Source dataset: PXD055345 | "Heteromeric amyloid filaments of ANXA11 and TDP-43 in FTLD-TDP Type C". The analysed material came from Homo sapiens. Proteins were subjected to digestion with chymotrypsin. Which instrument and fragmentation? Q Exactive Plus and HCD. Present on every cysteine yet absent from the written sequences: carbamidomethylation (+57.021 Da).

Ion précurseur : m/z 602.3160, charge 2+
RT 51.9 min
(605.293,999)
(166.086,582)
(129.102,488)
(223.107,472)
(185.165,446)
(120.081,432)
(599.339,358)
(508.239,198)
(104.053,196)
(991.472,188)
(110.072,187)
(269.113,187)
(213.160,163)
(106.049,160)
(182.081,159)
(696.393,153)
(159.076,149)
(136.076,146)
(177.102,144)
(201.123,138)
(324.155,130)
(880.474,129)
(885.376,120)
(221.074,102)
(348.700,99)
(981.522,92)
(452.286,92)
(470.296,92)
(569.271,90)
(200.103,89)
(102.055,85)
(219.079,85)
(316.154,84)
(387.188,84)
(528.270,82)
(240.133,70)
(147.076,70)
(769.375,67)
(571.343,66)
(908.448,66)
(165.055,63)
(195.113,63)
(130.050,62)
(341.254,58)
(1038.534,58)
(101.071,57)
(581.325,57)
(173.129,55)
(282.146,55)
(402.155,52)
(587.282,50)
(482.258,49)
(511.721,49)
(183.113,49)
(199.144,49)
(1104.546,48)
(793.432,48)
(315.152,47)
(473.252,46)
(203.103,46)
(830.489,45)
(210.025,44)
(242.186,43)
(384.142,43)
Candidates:
- VLKEEPPSTGF: secure
PTMs: none | Molecular formula: C55H86N12O18 | Share of listed intensity explained: 61% | Bonds covered: 9 of 10 | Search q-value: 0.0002 | Species: Homo sapiens | Stretches of unproven order: P7-S8
Annotation: 605.293 -> y_6; 166.086 -> y_1; 223.107 -> y_2; 185.165 -> a_2; 120.081 -> Imm-F; 599.339 -> b_5; 508.239 -> y_5; 991.472 -> y_9; 213.160 -> b_2; 696.393 -> b_6; 159.076 -> int TG; 324.155 -> y_3; 880.474 -> b_8; 348.700 -> b_6^2+; 981.522 -> b_9; 452.286 -> b_4-H2O; 470.296 -> b_4; 102.055 -> Imm-E; 387.188 -> int KEE; 571.343 -> a_5; 195.113 -> int PP; 341.254 -> b_3; 581.325 -> b_5-H2O; 282.146 -> int PPS; 587.282 -> y_6-H2O; 482.258 -> b_9-H2O^2+; 1104.546 -> y_10; 242.186 -> int LK